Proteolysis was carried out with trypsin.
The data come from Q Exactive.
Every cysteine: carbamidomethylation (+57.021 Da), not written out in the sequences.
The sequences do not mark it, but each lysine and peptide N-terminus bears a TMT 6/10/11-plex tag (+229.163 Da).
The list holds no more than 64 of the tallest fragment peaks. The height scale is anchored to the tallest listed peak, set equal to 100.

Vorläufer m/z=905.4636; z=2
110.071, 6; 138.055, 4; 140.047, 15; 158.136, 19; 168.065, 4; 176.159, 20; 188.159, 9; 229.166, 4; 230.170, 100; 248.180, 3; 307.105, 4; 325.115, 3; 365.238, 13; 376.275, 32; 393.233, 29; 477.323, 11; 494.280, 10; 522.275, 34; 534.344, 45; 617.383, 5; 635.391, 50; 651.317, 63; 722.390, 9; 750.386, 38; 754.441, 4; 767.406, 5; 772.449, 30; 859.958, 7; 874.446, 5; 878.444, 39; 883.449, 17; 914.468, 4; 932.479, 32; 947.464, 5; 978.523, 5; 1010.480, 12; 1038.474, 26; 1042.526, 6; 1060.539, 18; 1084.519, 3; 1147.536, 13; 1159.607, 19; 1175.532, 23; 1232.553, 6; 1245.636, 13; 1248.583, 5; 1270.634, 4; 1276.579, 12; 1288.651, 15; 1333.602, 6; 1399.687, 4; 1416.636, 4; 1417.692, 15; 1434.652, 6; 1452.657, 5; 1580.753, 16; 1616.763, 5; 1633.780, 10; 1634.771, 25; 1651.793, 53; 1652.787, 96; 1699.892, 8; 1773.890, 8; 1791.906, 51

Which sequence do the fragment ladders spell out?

The precursor, m/z 905.4636 with charge state 2+, has neutral mass 1808.913 Da.

Series: y; read from: C-terminus; start: water plus a proton (19.018):
y1 376.275: +357.257 = K(+229.16)
y2 477.323: +101.048 = T
y3 534.344: +57.021 = G
y4 635.391: +101.047 = T
y5 772.449: +137.058 = H
y6 932.479: +160.030 = C(+57.02)
y7 1060.539: +128.060 = Q
y8 1159.607: +99.068 = V
y9 1288.651: +129.044 = E
y10 1417.692: +129.041 = E
From the last y ion up to MH+: 392.23 = Y with the terminal +229.16

Reading the b ions from the N-terminus, with a proton (1.007) as the start:
b1 393.233: +392.226 = Y with the terminal +229.16
b2 522.275: +129.042 = E
b3 651.317: +129.042 = E
b4 750.386: +99.069 = V
b5 878.444: +128.058 = Q
b6 1038.474: +160.030 = C(+57.02)
b7 1175.532: +137.058 = H
b8 1276.579: +101.047 = T
b9 1333.602: +57.023 = G
b10 1434.652: +101.050 = T
Last b -> MH+ - H2O (whole peptide): 357.26 = K(+229.16)

This spectrum was matched to YEEVQCHTGTK, which has a computed mass of 1808.913 Da.

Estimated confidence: 99%
Marked peaks: whole tag 230.17; b3 651.32; y4 635.39; y3 534.34; b5 878.44; b4 750.39; b2 522.28; y6 932.48; y1 376.28; y5 772.45; b1 393.23; b6 1038.47; b7 1175.53; y8 1159.61; y7 1060.54; y9 1288.65; y10 1417.69; a1 365.24; a7 1147.54; a6 1010.48; b8 1276.58; y2 477.32; a2 494.28; a4 722.39; imm. H 110.07; b9 1333.60; y7-H2O 1042.53; b10 1434.65; y4-H2O 617.38; a8 1248.58; y10-H2O 1399.69; y6-H2O 914.47; y5-H2O 754.44; y9-H2O 1270.63; b10-H2O 1416.64